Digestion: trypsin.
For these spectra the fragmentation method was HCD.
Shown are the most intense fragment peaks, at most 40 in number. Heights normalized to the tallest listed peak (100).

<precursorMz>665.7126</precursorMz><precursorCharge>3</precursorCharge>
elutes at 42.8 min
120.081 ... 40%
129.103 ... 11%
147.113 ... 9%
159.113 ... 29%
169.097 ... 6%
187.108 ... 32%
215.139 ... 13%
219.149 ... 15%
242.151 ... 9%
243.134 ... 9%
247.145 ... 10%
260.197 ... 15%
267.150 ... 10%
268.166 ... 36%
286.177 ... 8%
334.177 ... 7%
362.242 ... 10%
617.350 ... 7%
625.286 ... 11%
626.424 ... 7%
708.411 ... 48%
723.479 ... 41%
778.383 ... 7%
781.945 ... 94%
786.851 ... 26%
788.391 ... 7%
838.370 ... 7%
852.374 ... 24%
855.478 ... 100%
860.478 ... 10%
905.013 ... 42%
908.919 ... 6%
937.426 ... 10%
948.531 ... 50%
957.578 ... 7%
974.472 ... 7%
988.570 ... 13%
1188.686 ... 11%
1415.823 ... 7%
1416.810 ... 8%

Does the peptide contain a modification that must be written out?
None.

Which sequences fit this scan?
#1 VSVFFGGLSIKKDEEVLK (confidence 99%)

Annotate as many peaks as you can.
y15++ = 855.478 | y14++ = 781.945 | y17++ = 948.531 | y13++ = 708.411 | y16++ = 905.013 | F immonium = 120.081 | b3-H2O = 268.166 | b2 = 187.108 | a2 = 159.113 | y2 = 260.197 | internal VF-CO = 219.149 | y8 = 988.570 | y10 = 1188.686 | y1-H2O = 129.103 | y7 = 860.478 | internal VF = 247.145 | y1 = 147.113 | b3 = 286.177 | internal SVF = 334.177 | y5 = 617.350 | y13 = 1415.823 | b2-H2O = 169.097

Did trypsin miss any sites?
The missed-cleavage count is 2, with no cut after K11 and K12.